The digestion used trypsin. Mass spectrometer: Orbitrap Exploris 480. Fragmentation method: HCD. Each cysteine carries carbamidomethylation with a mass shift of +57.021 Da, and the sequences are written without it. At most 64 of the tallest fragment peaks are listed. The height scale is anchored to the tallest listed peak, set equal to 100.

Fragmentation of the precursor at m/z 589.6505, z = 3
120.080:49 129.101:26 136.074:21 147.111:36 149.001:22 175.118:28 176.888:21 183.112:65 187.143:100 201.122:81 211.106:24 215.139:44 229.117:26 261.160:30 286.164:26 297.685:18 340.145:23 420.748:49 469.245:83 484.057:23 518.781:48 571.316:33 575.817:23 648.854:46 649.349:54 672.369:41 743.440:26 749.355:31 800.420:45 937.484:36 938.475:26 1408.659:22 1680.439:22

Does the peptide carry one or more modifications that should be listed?
No, nothing to report.

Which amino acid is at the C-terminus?
Arginine, i.e. R.

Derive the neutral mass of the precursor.
It is 1765.930 Da, since (m/z − 1.00728) × 3 gives that value.

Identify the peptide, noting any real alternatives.
EVELFIVHQTPGIER, very high

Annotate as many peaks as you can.
120.080 [imm F], 175.118 [y1], 201.122 [a2], 211.106 [b2-H2O], 229.117 [b2], 261.160 [internal-LF], 286.164 [y5++], 340.145 [b3-H2O], 469.245 [y8++], 518.781 [y9++], 571.316 [y5], 648.854 [y11++], 649.349 [y11++ M+1], 672.369 [y6], 800.420 [y7], 937.484 [y8]